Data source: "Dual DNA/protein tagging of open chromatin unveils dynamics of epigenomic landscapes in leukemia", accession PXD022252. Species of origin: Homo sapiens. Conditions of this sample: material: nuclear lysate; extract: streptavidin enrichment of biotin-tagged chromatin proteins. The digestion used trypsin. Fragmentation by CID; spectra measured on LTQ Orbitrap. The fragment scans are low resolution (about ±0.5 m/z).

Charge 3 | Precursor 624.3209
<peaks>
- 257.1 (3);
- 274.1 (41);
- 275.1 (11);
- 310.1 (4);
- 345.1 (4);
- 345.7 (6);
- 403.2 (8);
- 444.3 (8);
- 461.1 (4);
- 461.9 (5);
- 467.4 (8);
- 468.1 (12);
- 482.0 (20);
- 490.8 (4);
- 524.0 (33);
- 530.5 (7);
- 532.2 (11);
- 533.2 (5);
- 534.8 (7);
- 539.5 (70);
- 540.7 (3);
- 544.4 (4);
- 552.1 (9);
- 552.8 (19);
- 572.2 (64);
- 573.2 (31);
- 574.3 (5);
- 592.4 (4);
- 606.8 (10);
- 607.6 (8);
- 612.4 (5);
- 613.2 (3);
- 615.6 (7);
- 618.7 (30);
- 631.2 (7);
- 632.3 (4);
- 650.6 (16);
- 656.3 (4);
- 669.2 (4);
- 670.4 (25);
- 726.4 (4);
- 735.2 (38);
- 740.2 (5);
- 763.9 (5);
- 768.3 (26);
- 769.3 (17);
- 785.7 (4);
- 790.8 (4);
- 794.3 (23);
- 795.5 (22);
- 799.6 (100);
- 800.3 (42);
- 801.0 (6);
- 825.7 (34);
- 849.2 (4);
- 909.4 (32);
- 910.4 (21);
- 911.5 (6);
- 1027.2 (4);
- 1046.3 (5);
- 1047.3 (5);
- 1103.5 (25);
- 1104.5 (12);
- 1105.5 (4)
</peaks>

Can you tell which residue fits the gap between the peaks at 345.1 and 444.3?
The difference is 99.2, which corresponds to valine (V), residue mass 99.1.

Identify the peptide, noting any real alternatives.
(tmt)-DVQPVGHDYVEEVR, 0.99

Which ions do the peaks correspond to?
b12^2 = 799.6, b8^2 = 539.5, b3 = 572.2, y2 = 274.1, b11^2 = 735.2, y8^2 = 524.0, y7 = 909.4, b3 13C = 573.2, b5 = 768.3, b10^2 = 670.4, y9 = 1103.5, y6 = 794.3, y7 13C = 910.4, b7^2 = 482.0, b5 13C = 769.3, y11^2 = 650.6, y9 13C = 1104.5, y4 = 532.2, y9^2 = 552.1, b2 = 444.3, y3 = 403.2, y5 = 631.2, y4 13C = 533.2, y13^2 = 763.9, b1 = 345.1, b4 = 669.2, y2-NH3 = 257.1